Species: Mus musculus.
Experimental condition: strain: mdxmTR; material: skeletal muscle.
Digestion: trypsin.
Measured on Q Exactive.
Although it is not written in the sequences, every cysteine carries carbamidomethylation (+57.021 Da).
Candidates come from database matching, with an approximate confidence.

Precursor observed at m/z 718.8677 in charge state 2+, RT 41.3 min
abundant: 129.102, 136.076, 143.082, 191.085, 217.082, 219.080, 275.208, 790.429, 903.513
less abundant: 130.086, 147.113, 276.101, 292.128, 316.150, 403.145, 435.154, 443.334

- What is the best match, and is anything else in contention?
  SMTDVLSAEDIKK
P(correct): 99%

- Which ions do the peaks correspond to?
  191.085: a2
129.102: y1-H2O
219.080: b2
790.429: y7
903.513: y8
217.082: internal-TD
275.208: y2
316.150: internal-TDV
147.113: y1
403.145: internal-SAED
130.086: y1-NH3
435.154: b4

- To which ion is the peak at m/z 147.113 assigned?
  It is y1 at m/z 147.113: the last residue (K), charge 1+.

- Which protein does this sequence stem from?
  Parvalbumin alpha (Pvalb, P32848), residues 2 to 14.